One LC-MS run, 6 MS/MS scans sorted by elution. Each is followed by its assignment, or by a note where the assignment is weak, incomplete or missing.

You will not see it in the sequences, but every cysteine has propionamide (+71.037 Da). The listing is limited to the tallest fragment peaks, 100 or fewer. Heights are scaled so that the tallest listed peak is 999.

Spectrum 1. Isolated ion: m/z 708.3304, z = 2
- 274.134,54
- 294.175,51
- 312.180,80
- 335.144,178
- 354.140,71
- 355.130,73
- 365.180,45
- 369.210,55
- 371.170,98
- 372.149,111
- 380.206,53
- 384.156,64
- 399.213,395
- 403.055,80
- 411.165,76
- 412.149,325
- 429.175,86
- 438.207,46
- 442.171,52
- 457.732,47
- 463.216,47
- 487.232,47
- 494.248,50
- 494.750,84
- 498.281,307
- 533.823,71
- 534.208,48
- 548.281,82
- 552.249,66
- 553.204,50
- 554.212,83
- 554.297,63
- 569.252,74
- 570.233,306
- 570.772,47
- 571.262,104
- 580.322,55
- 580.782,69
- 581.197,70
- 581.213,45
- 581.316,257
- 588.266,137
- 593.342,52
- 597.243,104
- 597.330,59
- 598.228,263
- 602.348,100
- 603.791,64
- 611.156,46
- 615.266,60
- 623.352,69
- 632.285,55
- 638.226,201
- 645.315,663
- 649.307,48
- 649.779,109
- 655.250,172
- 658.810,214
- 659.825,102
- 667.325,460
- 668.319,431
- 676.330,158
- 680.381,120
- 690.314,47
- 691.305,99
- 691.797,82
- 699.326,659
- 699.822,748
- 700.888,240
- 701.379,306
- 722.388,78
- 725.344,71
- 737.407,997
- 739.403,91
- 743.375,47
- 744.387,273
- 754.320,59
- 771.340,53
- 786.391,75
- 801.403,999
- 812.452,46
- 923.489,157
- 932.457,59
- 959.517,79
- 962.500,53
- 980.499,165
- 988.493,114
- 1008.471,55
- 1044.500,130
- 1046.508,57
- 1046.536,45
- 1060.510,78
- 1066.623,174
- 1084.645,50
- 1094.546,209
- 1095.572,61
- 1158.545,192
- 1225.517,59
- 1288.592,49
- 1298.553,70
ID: QENGWGVM(+15.99)VSHR
Reliability: confident, 99%
Close rivals: none
Cleavages seen: 9 of 11
Ions assigned:
312.180 → y(2)
354.140 → b(3)-H2O
355.130 → b(3)-NH3
372.149 → b(3)
399.213 → y(3)
411.165 → b(4)-H2O
412.149 → b(4)-NH3
429.175 → b(4)
494.248 → y(8)^2+
498.281 → y(4)
570.772 → y(10)-H2O^2+
571.262 → y(10)-NH3^2+
581.316 → y(5)-CH4SO
597.243 → b(5)-H2O
598.228 → b(5)-NH3
645.315 → y(5)
655.250 → b(6)-NH3
676.330 → parent-CH4SO^2+
680.381 → y(6)-CH4SO
699.326 → parent-H2O^2+
699.822 → parent-NH3^2+
737.407 → y(7)-CH4SO
744.387 → y(6)
754.320 → b(7)-NH3
771.340 → b(7)
801.403 → y(7)
923.489 → y(8)-CH4SO
1044.500 → y(9)
1094.546 → y(10)-CH4SO
1158.545 → y(10)

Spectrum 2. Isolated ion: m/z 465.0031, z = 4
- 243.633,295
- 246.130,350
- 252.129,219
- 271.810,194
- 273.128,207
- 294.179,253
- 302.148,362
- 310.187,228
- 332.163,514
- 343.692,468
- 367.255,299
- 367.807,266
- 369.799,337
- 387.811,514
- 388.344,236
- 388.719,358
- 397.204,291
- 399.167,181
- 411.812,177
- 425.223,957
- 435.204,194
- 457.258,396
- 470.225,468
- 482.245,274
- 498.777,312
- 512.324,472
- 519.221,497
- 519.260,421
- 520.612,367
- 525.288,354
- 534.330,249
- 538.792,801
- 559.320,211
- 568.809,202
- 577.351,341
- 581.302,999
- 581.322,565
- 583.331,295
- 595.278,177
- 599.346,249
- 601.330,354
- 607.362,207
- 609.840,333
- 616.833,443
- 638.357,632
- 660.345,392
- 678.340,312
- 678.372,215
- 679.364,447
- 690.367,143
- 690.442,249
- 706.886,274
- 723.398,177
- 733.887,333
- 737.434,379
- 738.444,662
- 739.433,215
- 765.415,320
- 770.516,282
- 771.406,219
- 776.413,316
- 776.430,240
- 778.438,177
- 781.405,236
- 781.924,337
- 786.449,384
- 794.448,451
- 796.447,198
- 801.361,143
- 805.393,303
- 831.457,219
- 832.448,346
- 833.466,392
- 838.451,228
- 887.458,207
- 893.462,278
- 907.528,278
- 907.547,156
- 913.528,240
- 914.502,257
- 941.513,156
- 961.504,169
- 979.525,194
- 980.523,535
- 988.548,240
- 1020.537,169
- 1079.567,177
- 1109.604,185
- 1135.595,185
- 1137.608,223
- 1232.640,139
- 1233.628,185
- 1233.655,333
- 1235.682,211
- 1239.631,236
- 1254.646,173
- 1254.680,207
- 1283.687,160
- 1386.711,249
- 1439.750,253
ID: ISPFGHGLRPVDVGFMK
Reliability: confident, 99%
Close rivals: none
Cleavages seen: 8 of 16
Ions assigned:
425.223 → y(3)
482.245 → y(4)
520.612 → y(14)^3+
581.302 → y(5)
581.322 → b(11)^2+
601.330 → y(11)-NH3^2+
609.840 → y(11)^2+
678.340 → b(7)-H2O
678.372 → y(12)^2+
679.364 → b(13)-H2O^2+
706.886 → y(13)^2+
771.406 → y(14)-H2O^2+
781.405 → b(15)-H2O^2+
781.924 → b(15)-NH3^2+

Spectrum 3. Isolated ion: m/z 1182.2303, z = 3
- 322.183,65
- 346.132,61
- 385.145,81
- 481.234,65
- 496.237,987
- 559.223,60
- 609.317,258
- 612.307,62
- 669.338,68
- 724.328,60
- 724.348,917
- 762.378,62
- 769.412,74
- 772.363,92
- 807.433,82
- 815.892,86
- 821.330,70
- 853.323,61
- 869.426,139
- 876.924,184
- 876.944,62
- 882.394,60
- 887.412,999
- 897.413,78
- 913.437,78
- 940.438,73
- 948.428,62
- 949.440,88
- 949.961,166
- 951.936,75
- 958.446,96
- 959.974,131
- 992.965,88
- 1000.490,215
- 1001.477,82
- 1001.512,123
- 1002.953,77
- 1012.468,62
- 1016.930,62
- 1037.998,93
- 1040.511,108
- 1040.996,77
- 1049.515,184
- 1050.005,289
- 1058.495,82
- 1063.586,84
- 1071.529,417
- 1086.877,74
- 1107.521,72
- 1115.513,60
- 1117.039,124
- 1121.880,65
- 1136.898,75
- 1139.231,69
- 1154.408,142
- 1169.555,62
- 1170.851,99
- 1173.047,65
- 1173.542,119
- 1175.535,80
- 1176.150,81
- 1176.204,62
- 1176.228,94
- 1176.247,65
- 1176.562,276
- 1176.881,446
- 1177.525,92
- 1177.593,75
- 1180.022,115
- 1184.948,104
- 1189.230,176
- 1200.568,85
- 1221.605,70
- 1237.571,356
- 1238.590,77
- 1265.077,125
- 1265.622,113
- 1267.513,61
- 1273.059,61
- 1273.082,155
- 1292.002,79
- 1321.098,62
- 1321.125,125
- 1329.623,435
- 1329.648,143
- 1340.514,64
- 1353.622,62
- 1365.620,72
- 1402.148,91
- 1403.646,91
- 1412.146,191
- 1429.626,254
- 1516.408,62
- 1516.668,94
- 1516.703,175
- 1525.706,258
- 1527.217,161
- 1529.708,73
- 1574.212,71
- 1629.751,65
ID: NATLSVHQLVENTDETYSIDNEALYDICFR
Reliability: fairly confident, 90%
Close rivals: none
Cleavages seen: 13 of 29
Ions assigned:
322.183 → y(2)
496.237 → y(3)
609.317 → y(4)
724.348 → y(5)
876.924 → b(16)^2+
887.412 → y(6)
949.440 → b(17)-H2O^2+
958.446 → b(17)^2+
992.965 → b(18)-H2O^2+
1000.490 → y(7)
1002.953 → y(16)-H2O^2+
1049.515 → b(19)-H2O^2+
1050.005 → b(19)-NH3^2+
1058.495 → b(19)^2+
1063.586 → b(10)
1071.529 → y(8)
1107.521 → b(20)-NH3^2+
1173.047 → b(21)^2+
1173.542 → b(21)^2+ iso1
1176.228 → parent-H2O^3+
1176.562 → parent-NH3^3+
1200.568 → y(9)
1237.571 → b(22)^2+
1273.082 → b(23)^2+
1321.125 → b(24)-NH3^2+
1329.623 → b(24)^2+
1402.148 → b(25)-H2O^2+
1429.626 → y(11)
1516.703 → b(27)-NH3^2+
1525.706 → y(12)-NH3
1529.708 → y(25)^2+
1629.751 → y(13)

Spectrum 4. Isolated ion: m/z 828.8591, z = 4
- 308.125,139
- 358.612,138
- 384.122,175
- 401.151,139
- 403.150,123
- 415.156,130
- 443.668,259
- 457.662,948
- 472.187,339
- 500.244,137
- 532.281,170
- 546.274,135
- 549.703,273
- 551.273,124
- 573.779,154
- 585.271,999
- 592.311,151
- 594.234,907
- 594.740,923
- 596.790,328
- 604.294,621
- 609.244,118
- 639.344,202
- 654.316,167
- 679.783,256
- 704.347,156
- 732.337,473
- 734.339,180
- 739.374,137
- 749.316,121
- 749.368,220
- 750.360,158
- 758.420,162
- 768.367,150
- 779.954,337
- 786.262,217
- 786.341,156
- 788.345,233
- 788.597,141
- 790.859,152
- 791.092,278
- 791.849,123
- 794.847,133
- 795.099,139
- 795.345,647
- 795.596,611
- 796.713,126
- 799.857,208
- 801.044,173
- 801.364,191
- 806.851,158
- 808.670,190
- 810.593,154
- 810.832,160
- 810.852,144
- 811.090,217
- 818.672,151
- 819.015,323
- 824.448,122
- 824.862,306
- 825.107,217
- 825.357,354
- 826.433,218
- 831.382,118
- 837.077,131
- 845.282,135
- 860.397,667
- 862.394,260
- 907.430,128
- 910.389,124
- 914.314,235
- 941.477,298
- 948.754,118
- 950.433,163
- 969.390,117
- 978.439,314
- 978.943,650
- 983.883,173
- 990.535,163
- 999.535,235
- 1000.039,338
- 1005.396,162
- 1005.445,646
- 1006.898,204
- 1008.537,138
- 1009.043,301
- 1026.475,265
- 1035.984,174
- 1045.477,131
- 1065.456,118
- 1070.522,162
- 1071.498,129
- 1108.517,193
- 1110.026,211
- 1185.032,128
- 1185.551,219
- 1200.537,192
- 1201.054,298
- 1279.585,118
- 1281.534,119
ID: GGWGGGGGGWGGGGGGGGGWGGGGGGGRGGFQGRGDYGGR selected as M+3
Reliability: doubtful, 35%
Close rivals: GGWGGGGGGWGGGGGGGGGWGGGGGGGRGGFQ(+0.98)GRGDYGGR selected as M+2 [doubtful, 20%]
Either deamidation, or the instrument picked a heavier isotope.
Ions assigned (best match):
472.187 → b(6)
585.271 → y(11)^2+
768.367 → y(16)-H2O^2+

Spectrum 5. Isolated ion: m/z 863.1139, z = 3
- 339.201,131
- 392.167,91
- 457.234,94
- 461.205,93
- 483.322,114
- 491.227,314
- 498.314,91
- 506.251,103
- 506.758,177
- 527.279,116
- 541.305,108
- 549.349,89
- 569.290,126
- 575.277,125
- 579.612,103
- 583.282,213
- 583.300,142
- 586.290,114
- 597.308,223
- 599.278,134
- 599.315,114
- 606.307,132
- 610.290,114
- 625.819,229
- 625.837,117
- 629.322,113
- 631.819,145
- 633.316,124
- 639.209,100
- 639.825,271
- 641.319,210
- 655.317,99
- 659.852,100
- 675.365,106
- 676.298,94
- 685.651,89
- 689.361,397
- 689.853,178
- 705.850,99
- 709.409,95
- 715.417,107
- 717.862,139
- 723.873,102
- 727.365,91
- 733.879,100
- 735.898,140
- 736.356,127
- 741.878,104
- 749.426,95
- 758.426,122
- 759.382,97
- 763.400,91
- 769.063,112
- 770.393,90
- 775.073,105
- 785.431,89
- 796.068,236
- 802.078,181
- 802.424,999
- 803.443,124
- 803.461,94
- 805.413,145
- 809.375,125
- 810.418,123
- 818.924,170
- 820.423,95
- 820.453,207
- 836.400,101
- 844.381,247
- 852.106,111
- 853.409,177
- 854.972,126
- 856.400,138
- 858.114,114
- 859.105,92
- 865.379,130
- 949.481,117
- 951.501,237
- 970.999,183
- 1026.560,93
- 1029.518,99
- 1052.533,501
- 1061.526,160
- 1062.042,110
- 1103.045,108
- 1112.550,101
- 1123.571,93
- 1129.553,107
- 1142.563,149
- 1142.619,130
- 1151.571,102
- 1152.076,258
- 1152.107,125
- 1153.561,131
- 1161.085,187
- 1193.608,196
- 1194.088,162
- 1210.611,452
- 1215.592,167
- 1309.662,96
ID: LATPT(-18.01)YGDLNHLVSATMSGVTTSLR
Reliability: doubtful, 25%
Close rivals: LATPTYGD(-18.01)LNHLVSATMSGVTTSLR [doubtful, 10%]
Localization is not certain.
Ions assigned (best match):
583.282 → b(11)^2+
629.322 → b(6)
639.825 → b(12)^2+
689.361 → b(13)^2+
715.417 → y(7)-H2O
723.873 → b(14)-H2O^2+
759.382 → b(15)-H2O^2+
802.424 → y(8)-H2O
810.418 → b(16)-NH3^2+
818.924 → b(16)^2+
820.453 → y(8)
951.501 → y(9)
970.999 → y(19)-H2O^2+
1052.533 → y(10)
1061.526 → y(20)^2+
1103.045 → y(21)^2+
1123.571 → y(11)
1142.563 → y(22)-H2O^2+
1151.571 → y(22)^2+
1152.076 → y(22)^2+ iso1
1193.608 → y(23)-NH3^2+
1210.611 → y(12)
1309.662 → y(13)

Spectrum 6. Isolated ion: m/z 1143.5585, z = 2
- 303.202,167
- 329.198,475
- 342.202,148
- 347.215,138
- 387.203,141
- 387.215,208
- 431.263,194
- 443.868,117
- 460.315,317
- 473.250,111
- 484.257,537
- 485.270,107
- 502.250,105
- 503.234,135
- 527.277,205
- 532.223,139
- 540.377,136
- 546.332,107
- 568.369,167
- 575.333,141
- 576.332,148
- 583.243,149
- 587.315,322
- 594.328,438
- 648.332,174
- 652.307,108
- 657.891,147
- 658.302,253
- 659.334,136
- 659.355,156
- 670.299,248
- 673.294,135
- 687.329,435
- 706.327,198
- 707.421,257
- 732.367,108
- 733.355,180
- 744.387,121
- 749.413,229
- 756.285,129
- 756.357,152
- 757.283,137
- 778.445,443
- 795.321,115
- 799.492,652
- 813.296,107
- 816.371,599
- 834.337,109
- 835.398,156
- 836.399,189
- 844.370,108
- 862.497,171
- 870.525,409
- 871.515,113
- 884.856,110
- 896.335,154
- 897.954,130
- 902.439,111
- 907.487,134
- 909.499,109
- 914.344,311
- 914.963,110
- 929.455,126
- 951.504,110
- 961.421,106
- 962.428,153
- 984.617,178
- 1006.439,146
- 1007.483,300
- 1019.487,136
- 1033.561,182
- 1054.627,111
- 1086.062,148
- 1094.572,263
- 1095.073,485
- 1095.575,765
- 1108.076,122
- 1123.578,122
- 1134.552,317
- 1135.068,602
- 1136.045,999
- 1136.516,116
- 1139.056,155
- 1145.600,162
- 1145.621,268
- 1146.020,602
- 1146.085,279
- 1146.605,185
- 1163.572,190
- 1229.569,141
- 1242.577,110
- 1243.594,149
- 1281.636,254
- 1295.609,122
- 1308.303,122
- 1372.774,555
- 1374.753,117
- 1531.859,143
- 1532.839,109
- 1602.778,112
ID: T(+79.97)WTLCGTPEYLAPEIILSK
Reliability: leaning, 65%
Close rivals: TWT(+79.97)LCGTPEYLAPEIILSK [doubtful, 15%]
Localization is not certain.
Ions assigned (best match):
460.315 → y(4)
484.257 → b(4)-H3PO4
658.302 → b(5)-H3PO4
756.285 → b(5)
799.492 → y(7)
813.296 → b(6)
816.371 → b(7)-H3PO4
870.525 → y(8)
896.335 → b(7)-H2O
909.499 → y(16)^2+
914.344 → b(7)
951.504 → y(17)-NH3^2+
1094.572 → parent-H3PO4^2+
1095.073 → parent-H3PO4^2+ iso1
1095.575 → parent-H3PO4^2+ iso2
1134.552 → parent-H2O^2+
1135.068 → parent-NH3^2+
1372.774 → y(12)

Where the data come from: Taxon: Homo sapiens. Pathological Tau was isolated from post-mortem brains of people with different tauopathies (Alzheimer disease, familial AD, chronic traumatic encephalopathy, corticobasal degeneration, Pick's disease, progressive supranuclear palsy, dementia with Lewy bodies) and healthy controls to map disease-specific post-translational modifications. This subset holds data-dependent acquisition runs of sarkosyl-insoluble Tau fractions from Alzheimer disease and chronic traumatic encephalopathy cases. Conditions of this sample: material: cerebral cortex; clinical group: chronic traumatic encephalopathy; extract: sarkosyl-insoluble fraction. The digesting enzyme was trypsin. Measurements were performed with timsTOF Pro as the instrument.